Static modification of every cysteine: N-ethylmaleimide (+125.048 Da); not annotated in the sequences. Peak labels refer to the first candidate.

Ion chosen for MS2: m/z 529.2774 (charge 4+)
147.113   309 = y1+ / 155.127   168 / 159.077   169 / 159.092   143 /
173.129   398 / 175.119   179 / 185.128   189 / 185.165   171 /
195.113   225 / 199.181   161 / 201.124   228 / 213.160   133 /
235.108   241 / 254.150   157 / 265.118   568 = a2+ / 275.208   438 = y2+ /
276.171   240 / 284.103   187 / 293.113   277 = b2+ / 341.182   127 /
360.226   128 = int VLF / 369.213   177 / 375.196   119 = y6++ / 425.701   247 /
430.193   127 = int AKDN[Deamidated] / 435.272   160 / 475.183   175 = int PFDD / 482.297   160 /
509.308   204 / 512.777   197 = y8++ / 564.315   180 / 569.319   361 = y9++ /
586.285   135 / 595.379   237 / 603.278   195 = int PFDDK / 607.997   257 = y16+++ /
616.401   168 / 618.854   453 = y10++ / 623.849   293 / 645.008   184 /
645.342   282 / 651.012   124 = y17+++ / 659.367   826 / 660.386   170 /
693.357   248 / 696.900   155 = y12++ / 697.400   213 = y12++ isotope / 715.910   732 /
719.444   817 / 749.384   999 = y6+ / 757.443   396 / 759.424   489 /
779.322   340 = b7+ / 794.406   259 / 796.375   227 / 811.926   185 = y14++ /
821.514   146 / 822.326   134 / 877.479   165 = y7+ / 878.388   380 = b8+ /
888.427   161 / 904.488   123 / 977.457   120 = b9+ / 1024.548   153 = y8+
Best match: YEAKDN[Deamidated]GVVLFKPFDDKK (0.95)
Modified residues: deamidation on N6; Elemental formula: C98H148N22O30; Monoisotopic mass: 2113.0732 Da; Precursor mass error: +3.5 ppm; Share of listed intensity explained: 39%; Bonds covered: 12 of 17; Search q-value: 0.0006; Species: Drosophila melanogaster

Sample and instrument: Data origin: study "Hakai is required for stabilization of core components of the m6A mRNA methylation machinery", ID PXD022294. Source species: Drosophila melanogaster. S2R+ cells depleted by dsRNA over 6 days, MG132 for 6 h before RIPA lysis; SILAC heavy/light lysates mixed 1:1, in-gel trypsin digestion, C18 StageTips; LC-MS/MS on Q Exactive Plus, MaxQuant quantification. Conditions of this sample: strain: S2R+; material: cells; silac mix: Hakai knockdown (heavy) vs lacZ control knockdown (light), forward. Protease: trypsin. MS instrument: Q Exactive Plus | fragmentation: HCD.